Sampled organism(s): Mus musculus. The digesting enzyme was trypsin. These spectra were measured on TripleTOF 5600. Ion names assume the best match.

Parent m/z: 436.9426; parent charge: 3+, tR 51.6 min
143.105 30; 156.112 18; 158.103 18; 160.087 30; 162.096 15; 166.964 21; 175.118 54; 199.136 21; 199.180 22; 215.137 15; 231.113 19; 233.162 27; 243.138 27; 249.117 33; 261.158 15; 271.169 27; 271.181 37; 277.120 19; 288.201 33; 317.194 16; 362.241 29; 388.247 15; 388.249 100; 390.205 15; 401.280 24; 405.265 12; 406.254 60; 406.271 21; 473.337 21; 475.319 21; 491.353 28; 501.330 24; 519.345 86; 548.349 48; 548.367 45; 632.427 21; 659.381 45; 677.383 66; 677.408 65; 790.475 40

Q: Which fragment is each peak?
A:
175.118  y1
233.162  FL-CO internal
261.158  FL internal
271.181  y2-NH3
288.201  y2
401.280  y3
406.254  b1
491.353  a2
501.330  b2-H2O
519.345  b2
548.349  y4
632.427  b3
659.381  y5-H2O
677.408  y5
790.475  y6

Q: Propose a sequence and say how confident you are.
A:
1) [iTRAQ8plex]-TLIEFLLR (99%)